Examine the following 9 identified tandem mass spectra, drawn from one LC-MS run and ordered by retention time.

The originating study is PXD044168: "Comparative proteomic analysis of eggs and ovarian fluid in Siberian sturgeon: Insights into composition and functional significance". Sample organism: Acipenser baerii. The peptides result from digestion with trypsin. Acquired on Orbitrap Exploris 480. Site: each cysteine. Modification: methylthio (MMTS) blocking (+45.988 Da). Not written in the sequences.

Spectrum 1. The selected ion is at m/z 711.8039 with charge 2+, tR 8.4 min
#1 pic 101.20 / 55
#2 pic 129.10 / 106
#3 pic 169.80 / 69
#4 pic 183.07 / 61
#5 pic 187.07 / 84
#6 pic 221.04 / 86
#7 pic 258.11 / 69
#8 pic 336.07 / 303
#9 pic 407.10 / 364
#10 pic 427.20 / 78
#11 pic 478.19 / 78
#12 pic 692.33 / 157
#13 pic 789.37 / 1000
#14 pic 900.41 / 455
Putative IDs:
1) CADAVQPSNQESK, probability 90%
Matched peaks:
692.33 y6
789.37 y7
221.04 b2
336.07 b3
407.10 b4
129.10 y1-18
900.41 y8-17
187.07 int(AD)
258.11 int(QE)

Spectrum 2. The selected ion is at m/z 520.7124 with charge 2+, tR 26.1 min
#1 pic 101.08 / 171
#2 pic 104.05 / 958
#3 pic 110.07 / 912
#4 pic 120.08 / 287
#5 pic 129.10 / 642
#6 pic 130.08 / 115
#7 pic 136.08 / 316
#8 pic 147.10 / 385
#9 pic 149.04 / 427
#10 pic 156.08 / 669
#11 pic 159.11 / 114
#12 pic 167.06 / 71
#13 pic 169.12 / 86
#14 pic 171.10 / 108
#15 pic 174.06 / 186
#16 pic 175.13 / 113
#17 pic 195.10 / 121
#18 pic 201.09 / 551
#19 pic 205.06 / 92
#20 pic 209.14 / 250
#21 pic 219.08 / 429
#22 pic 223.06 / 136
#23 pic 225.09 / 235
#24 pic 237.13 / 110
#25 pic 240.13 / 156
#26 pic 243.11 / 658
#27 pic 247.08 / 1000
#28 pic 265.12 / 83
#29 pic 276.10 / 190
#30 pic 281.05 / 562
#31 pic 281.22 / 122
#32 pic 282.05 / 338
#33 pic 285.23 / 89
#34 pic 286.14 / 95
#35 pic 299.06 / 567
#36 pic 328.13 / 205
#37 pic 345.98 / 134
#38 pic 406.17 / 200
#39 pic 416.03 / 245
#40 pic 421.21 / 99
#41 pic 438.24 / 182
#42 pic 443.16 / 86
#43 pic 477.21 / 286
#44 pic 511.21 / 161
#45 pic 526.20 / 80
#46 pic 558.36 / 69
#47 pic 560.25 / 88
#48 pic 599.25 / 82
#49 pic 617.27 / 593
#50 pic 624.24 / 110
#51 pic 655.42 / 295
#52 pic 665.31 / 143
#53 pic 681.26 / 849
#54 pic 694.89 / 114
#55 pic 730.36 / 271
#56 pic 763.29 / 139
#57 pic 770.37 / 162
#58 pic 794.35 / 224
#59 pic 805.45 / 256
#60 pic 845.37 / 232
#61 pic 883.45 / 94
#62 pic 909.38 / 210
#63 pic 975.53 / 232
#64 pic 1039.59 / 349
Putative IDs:
1) MDIGM[Oxidation]AYSH, probability 99%
Matched peaks:
156.08 y1
243.11 y2
406.17 y3
477.21 y4
624.24 y5
681.26 y6
794.35 y7
909.38 y8
560.25 y5-64
617.27 y6-64
730.36 y7-64
219.08 a2
276.10 int(GM[Oxidation]A)
286.14 int(DIG)
104.05 immonium M
110.07 immonium H
136.08 immonium Y

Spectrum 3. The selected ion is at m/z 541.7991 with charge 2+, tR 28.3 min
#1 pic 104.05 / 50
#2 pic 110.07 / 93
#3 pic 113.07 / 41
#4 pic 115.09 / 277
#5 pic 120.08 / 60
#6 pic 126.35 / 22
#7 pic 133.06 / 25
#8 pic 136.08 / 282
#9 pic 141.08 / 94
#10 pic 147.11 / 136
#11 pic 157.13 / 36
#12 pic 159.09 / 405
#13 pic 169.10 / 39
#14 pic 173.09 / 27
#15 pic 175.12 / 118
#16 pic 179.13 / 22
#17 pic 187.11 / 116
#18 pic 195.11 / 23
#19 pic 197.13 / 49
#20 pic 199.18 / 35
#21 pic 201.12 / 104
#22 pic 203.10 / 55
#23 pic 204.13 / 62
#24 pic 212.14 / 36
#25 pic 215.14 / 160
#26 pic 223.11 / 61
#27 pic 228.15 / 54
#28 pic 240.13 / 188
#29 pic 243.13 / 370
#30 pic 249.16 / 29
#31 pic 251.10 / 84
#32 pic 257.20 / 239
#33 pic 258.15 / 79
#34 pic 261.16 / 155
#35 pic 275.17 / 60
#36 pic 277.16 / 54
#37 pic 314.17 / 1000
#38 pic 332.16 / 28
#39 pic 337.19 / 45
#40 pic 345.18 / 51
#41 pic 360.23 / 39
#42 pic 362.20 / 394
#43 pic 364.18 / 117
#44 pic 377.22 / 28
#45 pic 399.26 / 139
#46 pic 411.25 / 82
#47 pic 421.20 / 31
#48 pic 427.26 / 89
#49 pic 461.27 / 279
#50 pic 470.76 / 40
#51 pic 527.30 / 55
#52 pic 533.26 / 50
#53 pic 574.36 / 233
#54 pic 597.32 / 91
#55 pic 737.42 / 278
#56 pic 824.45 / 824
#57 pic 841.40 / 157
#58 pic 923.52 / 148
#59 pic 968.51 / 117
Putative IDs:
1) ASVSYLVSQK picked at isotope +1, probability 99%
Matched peaks:
147.11 y1
275.17 y2
362.20 y3
461.27 y4
574.36 y5
737.42 y6
824.45 y7
923.52 y8
258.15 b3
240.13 b3-18
136.08 immonium Y

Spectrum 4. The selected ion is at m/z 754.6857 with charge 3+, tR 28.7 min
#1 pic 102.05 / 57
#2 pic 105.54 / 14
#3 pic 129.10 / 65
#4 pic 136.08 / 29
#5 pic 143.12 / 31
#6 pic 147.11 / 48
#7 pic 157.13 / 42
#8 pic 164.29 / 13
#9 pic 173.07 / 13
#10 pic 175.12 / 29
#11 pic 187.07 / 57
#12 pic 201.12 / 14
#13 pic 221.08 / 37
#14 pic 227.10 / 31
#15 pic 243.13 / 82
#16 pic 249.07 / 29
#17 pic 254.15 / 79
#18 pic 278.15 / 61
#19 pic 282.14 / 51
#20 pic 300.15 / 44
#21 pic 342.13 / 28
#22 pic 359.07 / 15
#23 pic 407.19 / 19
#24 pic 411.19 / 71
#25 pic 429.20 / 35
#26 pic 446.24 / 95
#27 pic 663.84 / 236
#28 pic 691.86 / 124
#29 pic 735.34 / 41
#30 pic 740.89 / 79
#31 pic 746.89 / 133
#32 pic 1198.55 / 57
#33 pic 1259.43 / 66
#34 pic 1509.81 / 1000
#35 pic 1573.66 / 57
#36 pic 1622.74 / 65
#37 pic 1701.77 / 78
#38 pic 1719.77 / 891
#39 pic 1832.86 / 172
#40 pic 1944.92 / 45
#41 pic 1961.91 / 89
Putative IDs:
1) EGLELPEDEEEKKQAEEMK picked at isotope +1, probability 99%
Matched peaks:
147.11 y1
278.15 y2
407.19 y3
735.34 y6
1719.77 y14
1832.86 y15
1961.91 y16
187.07 b2
300.15 b3
429.20 b4
129.10 y1-18
1701.77 y14-18
282.14 b3-18
411.19 b4-18
102.05 a1
227.10 int(PE)
243.13 int(LE)
342.13 int(PED)

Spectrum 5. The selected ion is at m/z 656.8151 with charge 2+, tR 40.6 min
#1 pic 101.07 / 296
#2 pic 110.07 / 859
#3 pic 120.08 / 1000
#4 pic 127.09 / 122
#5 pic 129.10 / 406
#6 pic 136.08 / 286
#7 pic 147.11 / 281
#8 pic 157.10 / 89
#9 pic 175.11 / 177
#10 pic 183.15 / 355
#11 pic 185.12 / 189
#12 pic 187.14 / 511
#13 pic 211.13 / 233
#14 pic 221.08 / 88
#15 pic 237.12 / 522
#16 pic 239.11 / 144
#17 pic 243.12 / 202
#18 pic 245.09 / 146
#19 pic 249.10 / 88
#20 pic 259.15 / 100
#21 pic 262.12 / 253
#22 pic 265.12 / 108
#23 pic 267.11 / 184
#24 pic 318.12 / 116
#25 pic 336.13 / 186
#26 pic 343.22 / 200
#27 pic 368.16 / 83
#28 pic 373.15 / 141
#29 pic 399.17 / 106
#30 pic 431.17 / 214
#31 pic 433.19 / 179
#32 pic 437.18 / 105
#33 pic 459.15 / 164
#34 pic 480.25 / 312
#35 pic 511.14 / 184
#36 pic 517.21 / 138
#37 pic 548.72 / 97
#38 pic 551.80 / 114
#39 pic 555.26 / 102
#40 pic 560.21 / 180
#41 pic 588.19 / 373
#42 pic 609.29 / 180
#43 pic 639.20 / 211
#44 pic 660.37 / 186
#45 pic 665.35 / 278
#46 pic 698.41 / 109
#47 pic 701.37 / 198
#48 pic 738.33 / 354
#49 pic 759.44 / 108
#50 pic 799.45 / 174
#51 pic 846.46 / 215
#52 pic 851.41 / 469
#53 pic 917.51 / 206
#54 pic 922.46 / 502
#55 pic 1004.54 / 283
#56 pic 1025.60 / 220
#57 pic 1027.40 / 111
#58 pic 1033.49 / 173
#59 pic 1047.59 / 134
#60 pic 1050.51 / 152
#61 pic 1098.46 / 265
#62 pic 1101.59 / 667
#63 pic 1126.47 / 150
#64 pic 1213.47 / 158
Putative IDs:
1) FNQALEEFGEK picked at isotope +1, probability 99%
Matched peaks:
147.11 y1
480.25 y4
609.29 y5
738.33 y6
851.41 y7
922.46 y8
1050.51 y9
262.12 b2
129.10 y1-18
1033.49 y9-17
245.09 b2-17
373.15 b3-17
101.07 immonium Q
120.08 immonium F

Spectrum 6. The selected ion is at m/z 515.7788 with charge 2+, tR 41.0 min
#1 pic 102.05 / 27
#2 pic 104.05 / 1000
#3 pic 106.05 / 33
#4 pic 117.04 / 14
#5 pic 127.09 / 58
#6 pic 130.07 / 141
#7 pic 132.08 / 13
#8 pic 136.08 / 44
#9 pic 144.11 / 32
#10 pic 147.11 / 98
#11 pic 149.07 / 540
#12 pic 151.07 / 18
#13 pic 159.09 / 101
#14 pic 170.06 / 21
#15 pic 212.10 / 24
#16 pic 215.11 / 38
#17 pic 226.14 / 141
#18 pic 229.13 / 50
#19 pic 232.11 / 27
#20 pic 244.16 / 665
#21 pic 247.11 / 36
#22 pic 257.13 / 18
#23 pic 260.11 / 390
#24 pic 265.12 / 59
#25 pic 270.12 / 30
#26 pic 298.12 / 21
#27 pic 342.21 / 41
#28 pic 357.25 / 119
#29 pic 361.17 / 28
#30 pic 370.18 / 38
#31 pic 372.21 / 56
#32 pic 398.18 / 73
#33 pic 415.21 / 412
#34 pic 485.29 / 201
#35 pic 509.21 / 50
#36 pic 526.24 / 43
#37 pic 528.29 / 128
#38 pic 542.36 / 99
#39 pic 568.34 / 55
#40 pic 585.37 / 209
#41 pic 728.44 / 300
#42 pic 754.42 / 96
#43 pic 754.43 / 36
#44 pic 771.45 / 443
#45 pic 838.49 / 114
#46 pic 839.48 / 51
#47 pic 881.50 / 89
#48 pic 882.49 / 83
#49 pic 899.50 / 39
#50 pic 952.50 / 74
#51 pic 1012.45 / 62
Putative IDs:
1) MQWGK[Carbamyl]IPK, probability 90%
Matched peaks:
147.11 y1
244.16 y2
357.25 y3
585.37 y5
771.45 y6
899.50 y7
260.11 b2
568.34 y5-17
754.42 y6-17
882.49 y7-17
232.11 a2
229.13 int(GK[Carbamyl])
342.21 int(GK[Carbamyl]I)
415.21 int(WGK[Carbamyl])
528.29 int(WGK[Carbamyl]I)
104.05 immonium M
159.09 immonium W

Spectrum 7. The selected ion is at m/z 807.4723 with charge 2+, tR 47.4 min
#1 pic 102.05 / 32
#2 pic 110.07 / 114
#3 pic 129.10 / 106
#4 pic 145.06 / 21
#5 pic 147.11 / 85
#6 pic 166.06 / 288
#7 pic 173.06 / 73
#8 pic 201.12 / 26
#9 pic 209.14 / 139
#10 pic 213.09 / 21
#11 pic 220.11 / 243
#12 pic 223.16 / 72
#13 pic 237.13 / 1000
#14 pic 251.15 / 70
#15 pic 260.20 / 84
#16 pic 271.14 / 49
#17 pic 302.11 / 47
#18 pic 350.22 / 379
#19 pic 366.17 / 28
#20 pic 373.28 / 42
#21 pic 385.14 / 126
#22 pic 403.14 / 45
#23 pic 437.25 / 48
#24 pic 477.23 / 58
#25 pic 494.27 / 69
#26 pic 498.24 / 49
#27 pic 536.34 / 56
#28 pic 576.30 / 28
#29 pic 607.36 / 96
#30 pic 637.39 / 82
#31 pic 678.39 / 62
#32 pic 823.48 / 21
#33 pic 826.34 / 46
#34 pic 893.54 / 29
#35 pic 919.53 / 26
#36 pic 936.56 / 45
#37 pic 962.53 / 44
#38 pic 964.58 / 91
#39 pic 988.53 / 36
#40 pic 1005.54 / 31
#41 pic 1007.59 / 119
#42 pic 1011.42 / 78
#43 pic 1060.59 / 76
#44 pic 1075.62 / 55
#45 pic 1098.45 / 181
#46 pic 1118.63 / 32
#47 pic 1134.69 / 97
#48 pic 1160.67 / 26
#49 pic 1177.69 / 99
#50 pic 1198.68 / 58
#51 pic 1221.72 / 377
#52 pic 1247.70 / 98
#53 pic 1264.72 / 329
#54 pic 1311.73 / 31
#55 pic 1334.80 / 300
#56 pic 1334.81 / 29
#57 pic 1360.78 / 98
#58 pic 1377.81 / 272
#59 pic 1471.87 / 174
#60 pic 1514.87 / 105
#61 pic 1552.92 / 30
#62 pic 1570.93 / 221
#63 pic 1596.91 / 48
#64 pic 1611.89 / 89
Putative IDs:
1) VHISGIAQK[Carbamyl]TYLLK, probability 90%
Matched peaks:
147.11 y1
260.20 y2
373.28 y3
536.34 y4
637.39 y5
936.56 y7
1007.59 y8
1177.69 y10
1264.72 y11
1377.81 y12
1514.87 y13
237.13 b2
350.22 b3
437.25 b4
494.27 b5
607.36 b6
678.39 b7
129.10 y1-18
919.53 y7-17
1160.67 y10-17
1247.70 y11-17
1360.78 y12-17
1060.59 b10-18
209.14 a2
145.06 int(SG)
201.12 int(IS)
223.16 int(HI-28)
251.15 int(HI)
110.07 immonium H

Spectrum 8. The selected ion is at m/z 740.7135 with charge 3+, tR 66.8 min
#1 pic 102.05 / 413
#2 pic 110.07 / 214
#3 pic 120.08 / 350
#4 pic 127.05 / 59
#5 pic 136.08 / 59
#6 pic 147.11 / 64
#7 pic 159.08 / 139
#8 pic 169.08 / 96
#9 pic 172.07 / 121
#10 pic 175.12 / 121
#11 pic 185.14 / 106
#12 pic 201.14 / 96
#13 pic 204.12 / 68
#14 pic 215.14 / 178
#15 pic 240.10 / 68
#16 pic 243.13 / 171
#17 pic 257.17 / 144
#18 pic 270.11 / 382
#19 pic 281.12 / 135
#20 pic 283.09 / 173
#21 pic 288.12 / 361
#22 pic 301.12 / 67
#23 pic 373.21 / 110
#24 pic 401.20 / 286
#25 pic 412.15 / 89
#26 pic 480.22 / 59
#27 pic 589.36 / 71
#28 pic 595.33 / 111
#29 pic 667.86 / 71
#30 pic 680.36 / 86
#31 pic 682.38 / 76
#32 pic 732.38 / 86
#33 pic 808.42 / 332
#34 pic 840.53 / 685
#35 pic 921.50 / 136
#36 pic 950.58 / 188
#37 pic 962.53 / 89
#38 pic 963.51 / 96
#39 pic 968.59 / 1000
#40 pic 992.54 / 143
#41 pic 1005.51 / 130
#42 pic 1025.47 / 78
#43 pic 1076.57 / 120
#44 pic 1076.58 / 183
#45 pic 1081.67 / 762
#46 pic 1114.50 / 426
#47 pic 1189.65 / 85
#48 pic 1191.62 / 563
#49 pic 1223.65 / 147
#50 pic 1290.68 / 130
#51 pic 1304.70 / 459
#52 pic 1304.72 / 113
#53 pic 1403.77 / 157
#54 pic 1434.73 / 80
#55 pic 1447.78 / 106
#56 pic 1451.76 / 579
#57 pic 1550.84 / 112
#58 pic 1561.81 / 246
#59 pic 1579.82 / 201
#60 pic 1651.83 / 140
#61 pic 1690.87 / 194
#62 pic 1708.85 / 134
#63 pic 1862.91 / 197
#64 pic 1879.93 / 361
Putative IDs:
1) ITAHSTDSTEAIAIGAVEASFK picked at isotope +1, probability 90%
Matched peaks:
147.11 y1
680.36 y6
808.42 y8
921.50 y9
992.54 y10
215.14 b2
1114.50 b11
102.05 immonium E
110.07 immonium H
120.08 immonium F

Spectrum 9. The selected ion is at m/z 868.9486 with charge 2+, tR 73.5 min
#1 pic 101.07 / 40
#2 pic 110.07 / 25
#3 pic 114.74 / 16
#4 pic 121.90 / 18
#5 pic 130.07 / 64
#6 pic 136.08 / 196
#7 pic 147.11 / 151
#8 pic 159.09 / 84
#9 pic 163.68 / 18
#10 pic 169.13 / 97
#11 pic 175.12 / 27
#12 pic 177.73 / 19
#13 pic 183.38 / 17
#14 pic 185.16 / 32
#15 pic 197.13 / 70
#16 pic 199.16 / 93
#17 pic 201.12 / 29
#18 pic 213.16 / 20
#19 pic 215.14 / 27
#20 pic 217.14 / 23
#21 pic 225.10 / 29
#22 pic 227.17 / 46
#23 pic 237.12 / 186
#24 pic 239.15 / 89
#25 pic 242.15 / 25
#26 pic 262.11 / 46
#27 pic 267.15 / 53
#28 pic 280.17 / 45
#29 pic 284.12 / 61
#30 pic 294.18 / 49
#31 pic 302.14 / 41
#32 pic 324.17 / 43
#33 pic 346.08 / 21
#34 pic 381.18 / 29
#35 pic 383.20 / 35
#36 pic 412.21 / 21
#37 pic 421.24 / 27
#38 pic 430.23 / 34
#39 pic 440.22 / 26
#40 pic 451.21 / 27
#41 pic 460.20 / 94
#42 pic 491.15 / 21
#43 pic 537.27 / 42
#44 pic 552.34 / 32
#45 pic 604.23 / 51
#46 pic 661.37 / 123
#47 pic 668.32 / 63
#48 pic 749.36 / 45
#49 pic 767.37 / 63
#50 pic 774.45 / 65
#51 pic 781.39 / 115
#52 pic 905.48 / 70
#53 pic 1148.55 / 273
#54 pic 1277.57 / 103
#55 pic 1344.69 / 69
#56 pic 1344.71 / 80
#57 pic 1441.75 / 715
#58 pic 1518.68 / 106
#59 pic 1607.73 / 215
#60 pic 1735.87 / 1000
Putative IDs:
1) FFPPADGVMLPAQAFK picked at isotope +1, probability 85%
2) none of these, probability 15%
Matched peaks:
147.11 y1
294.18 y2
661.37 y6
774.45 y7
905.48 y8
1344.69 y13
1441.75 y14
267.15 a2
1735.87 p
284.12 int(PAD)
440.22 int(PADGV)
537.27 int(PPADGV)
101.07 immonium Q